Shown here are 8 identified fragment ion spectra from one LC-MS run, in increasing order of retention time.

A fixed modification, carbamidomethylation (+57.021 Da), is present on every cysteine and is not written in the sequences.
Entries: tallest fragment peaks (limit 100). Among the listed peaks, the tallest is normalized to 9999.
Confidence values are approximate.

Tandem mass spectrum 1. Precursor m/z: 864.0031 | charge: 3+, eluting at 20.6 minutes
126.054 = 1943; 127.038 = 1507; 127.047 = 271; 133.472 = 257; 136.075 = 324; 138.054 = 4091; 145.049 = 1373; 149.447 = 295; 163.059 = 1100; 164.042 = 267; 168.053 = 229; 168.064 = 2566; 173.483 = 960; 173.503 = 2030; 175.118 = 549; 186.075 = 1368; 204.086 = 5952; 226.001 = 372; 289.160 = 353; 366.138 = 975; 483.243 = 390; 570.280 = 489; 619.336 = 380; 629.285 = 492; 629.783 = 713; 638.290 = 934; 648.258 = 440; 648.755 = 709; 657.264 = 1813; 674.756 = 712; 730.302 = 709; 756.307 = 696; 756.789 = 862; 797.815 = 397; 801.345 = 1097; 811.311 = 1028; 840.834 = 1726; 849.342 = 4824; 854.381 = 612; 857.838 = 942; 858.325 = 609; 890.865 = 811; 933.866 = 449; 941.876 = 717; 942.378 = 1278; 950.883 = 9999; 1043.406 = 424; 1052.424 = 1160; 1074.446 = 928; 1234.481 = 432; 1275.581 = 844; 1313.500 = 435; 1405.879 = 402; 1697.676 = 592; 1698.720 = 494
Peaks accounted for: 136.075: imm Y, 138.054: ox HexNAc fragment, 168.064: ox HexNAc-2H2O, 175.118: y1, 186.075: ox HexNAc-H2O, 204.086: ox HexNAc, 289.160: y2, 366.138: ox HexHexNAc, 483.243: y4, 570.280: y5, 674.756: y12^2, 730.302: y6, 801.345: y7, 849.342: Y0^2, 950.883: Y1^2, 1052.424: Y2^2, 1074.446: y10, 1234.481: y11, 1697.676: Y0
Sequences that fit:
1. SVYN[Glycan:HexNAc2Hex3]CSGEACSGHNR 0.90

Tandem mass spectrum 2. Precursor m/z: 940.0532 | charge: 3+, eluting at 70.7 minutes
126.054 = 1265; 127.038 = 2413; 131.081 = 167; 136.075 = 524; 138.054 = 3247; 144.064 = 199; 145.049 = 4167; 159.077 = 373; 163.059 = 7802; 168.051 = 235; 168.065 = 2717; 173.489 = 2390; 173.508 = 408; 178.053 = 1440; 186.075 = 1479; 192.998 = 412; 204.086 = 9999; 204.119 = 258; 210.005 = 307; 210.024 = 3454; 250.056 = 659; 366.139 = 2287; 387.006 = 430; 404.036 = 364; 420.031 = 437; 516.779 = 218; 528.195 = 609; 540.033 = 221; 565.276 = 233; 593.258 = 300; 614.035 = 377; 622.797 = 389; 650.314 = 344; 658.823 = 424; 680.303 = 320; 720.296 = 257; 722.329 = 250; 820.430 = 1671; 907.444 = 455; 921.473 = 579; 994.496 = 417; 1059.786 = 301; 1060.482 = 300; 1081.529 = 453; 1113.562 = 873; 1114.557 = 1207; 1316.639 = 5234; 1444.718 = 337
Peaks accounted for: 131.081: y2^2, 138.054: ox HexNAc fragment, 144.064: ox HexNAc fragment, 159.077: b2, 168.065: ox HexNAc-2H2O, 186.075: ox HexNAc-H2O, 204.086: ox HexNAc, 366.139: ox HexHexNAc, 528.195: ox Hex2HexNAc, 593.258: b6, 658.823: Y1^2, 1113.562: Y0, 1114.557: Y0+i, 1316.639: Y1
Sequences that fit:
1. SAEGTFFIN[Glycan:HexNAc2Hex8]K as its M+2 isotope 0.90

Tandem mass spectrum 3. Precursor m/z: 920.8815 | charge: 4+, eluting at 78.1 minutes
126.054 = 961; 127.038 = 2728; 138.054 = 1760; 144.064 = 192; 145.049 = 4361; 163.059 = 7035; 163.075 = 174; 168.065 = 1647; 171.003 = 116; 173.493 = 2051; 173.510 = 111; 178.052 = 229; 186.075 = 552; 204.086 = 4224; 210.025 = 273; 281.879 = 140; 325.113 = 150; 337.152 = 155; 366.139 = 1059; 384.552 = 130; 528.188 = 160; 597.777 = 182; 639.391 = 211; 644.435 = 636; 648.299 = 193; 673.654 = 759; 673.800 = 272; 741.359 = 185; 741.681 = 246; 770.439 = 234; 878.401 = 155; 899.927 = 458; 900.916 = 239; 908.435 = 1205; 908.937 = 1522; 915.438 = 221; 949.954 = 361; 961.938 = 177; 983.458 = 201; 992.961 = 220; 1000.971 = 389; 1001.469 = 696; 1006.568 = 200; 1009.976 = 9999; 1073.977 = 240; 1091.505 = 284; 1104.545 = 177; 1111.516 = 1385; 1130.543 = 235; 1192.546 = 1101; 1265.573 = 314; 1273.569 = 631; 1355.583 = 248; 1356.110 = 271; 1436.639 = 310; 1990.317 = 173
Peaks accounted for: 138.054: ox HexNAc fragment, 144.064: ox HexNAc fragment, 168.065: ox HexNAc-2H2O, 186.075: ox HexNAc-H2O, 204.086: ox HexNAc, 366.139: ox HexHexNAc, 528.188: ox Hex2HexNAc, 639.391: y5, 673.654: Y1^3, 741.359: y12^2, 770.439: y6, 908.435: Y0^2, 908.937: Y0^2+i, 1006.568: y8, 1009.976: Y1^2, 1104.545: y9-NH3, 1111.516: Y2^2, 1192.546: Y3^2, 1273.569: Y4^2
Sequences that fit:
1. YGN[Glycan:HexNAc2Hex9]MTQDHVMHLLTR 0.90

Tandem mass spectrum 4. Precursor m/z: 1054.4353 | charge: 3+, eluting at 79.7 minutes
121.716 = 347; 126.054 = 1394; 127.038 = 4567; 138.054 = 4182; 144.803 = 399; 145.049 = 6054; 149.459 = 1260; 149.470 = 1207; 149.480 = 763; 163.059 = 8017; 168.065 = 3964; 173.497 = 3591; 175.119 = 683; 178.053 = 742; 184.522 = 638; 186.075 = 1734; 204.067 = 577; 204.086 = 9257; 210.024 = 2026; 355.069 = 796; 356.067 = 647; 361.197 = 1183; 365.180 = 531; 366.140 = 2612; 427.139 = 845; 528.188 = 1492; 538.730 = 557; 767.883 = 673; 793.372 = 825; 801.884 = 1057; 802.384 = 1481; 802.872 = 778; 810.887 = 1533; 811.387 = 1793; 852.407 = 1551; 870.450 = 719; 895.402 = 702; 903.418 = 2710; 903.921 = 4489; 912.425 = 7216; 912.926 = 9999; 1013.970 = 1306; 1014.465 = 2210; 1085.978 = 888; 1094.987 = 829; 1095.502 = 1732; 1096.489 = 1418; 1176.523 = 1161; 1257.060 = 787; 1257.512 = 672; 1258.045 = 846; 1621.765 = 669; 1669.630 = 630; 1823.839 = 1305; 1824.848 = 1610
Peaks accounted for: 138.054: ox HexNAc fragment, 168.065: ox HexNAc-2H2O, 175.119: y1, 186.075: ox HexNAc-H2O, 204.086: ox HexNAc, 361.197: y2, 366.140: ox HexHexNAc, 427.139: b3, 528.188: ox Hex2HexNAc, 810.887: Y0^2, 811.387: Y0^2+i, 912.425: Y1^2, 912.926: Y1^2+i, 1013.970: Y2^2, 1014.465: Y2^2+i, 1094.987: Y3^2, 1257.060: Y5^2, 1823.839: Y1, 1824.848: Y1+i
Sequences that fit:
1. ECHTIQN[Glycan:HexNAc2Hex7]YTLWR 0.90

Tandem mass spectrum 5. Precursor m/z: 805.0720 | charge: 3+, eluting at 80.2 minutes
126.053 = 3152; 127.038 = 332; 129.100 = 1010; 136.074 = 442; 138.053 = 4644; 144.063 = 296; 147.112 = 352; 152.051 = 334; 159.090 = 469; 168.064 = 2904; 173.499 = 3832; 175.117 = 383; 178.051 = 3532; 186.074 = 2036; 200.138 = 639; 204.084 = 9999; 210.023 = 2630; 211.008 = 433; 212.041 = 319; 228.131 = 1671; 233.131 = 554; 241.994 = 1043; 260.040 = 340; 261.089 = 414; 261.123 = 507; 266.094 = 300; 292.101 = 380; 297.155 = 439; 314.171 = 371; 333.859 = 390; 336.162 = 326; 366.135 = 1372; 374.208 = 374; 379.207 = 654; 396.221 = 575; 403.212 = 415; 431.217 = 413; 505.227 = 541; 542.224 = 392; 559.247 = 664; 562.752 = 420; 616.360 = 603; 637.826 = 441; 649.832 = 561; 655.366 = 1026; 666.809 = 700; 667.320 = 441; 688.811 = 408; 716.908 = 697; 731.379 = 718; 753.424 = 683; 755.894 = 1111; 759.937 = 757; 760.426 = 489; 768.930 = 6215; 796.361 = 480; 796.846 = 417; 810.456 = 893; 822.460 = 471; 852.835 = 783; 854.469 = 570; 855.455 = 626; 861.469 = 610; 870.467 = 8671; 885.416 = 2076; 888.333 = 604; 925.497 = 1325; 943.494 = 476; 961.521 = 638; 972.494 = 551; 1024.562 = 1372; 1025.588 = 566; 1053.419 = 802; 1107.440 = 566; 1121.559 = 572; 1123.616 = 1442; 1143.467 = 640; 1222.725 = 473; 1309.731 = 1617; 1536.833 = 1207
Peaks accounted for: 129.100: y1-H2O, 138.053: ox HexNAc fragment, 144.063: ox HexNAc fragment, 147.112: y1, 168.064: ox HexNAc-2H2O, 186.074: ox HexNAc-H2O, 200.138: a2, 204.084: ox HexNAc, 228.131: b2, 297.155: b3-H2O, 366.135: ox HexHexNAc, 396.221: b4-H2O, 616.360: y6, 655.366: y13^2, 753.424: y7, 768.930: Y0^2, 854.469: y8, 870.467: Y1^2, 925.497: y9, 943.494: Y1+Fuc^2, 1024.562: y10, 1222.725: y12, 1309.731: y13
Sequences that fit:
1. NISVVVATHSPTLAK carrying about 876 Da of N-glycan of unsettled composition 0.90

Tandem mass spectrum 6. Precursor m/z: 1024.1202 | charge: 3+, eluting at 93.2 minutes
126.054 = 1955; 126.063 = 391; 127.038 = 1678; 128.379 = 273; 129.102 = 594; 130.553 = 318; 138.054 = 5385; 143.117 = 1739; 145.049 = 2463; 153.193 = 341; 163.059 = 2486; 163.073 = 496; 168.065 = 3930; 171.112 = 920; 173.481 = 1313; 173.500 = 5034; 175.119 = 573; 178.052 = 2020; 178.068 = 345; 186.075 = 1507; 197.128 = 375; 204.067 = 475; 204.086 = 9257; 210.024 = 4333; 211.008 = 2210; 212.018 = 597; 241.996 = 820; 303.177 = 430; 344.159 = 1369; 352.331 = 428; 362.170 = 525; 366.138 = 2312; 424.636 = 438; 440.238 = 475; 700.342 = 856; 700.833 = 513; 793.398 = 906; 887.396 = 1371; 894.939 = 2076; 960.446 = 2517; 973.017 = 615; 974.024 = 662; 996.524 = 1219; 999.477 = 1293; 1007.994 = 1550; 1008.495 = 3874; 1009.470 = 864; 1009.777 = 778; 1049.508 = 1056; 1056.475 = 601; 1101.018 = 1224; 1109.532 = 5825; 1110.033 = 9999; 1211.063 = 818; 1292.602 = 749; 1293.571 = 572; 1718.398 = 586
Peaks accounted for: 138.054: ox HexNAc fragment, 168.065: ox HexNAc-2H2O, 175.119: y1, 186.075: ox HexNAc-H2O, 204.086: ox HexNAc, 303.177: y2, 366.138: ox HexHexNAc, 440.238: y3, 700.342: y12-H2O^2, 700.833: y12-NH3^2, 793.398: y14^2, 1007.994: Y0^2, 1008.495: Y0^2+i, 1109.532: Y1^2, 1110.033: Y1^2+i, 1211.063: Y2^2
Sequences that fit:
1. SDLNPAN[Glycan:HexNAc2Hex4]GSYPFQALHQR as its M+1 isotope 0.90

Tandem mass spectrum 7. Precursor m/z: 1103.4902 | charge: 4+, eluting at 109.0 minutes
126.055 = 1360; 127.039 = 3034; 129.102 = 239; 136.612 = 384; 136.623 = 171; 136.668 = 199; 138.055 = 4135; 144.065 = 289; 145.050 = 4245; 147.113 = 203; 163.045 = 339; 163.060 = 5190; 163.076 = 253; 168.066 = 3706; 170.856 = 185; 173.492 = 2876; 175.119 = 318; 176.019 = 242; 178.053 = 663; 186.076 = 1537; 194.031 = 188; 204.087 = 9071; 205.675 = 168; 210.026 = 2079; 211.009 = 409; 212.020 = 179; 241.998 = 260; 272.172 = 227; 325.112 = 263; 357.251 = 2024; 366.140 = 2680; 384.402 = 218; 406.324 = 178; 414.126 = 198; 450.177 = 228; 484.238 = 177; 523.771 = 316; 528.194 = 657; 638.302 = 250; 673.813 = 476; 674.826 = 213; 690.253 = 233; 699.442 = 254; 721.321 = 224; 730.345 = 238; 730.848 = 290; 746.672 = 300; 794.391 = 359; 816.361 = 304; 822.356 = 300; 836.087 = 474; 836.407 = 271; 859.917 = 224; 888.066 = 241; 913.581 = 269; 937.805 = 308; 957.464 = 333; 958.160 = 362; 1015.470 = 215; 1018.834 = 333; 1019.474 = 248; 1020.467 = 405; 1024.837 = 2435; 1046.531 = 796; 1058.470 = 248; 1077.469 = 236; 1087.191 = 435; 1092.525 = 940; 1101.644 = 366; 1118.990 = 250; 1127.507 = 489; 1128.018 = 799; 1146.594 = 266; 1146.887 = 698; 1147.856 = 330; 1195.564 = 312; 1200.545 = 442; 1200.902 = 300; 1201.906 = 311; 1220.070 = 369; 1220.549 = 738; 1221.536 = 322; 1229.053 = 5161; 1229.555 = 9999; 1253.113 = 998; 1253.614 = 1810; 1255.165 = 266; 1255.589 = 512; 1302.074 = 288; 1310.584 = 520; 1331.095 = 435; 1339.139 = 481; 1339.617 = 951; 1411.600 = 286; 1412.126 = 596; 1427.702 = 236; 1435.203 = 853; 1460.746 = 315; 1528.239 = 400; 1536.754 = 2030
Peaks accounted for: 129.102: y1-H2O, 138.055: ox HexNAc fragment, 144.065: ox HexNAc fragment, 147.113: y1, 168.066: ox HexNAc-2H2O, 186.076: ox HexNAc-H2O, 204.087: ox HexNAc, 357.251: y3, 366.140: ox HexHexNAc, 528.194: ox Hex2HexNAc, 699.442: y6, 913.581: y8, 1024.837: Y1^3, 1077.469: b19-NH3^2, 1092.525: Y2^3, 1101.644: y10, 1200.545: b21^2, 1310.584: b11, 1435.203: Y0^2, 1536.754: Y1^2
Sequences that fit:
1. FDKGPFEKN[Glycan:HexNAc2Hex7]CSVQCAGMTLQTIPLK as its M+1 isotope 0.90

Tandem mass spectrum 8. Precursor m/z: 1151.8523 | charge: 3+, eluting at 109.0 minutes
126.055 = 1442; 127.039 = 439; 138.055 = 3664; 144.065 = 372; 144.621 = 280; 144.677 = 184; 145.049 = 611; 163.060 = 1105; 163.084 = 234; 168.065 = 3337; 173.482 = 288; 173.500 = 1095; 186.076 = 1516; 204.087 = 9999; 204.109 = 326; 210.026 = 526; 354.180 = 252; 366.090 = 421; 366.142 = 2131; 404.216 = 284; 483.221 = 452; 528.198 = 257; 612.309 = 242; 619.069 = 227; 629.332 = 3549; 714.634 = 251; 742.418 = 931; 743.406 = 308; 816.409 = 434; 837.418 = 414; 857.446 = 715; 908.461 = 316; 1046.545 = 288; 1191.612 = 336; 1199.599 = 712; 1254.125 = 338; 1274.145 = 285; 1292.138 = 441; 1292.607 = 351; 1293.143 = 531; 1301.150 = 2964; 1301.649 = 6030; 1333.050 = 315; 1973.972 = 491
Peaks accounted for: 138.055: ox HexNAc fragment, 144.065: ox HexNAc fragment, 168.065: ox HexNAc-2H2O, 186.076: ox HexNAc-H2O, 204.087: ox HexNAc, 354.180: internal-PQQ, 366.142: ox HexHexNAc, 404.216: y3, 483.221: internal-PQQE, 528.198: ox Hex2HexNAc, 612.309: y5-NH3, 629.332: y5, 742.418: y6, 837.418: b7, 857.446: y7, 908.461: b8, 1199.599: Y0^2, 1301.150: Y1^2, 1301.649: Y1^2+i
Sequences that fit:
1. YRAEFAVAN[Glycan:HexNAc2Hex4]DTGFVDIPQQEK as its M+1 isotope 0.90

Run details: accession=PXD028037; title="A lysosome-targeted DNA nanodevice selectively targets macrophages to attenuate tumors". Material from Mus musculus was analysed. Cells lysed in 4% sodium deoxycholate, reduced with DTT, alkylated with iodoacetamide, trypsin digested overnight, SDC removed by TFA precipitation, desalted on Oasis HLB µElution plate; LC-MS/MS on Orbitrap Fusion Lumos. Digestion of the proteins employed trypsin. Instrument: Orbitrap Fusion Lumos, HCD.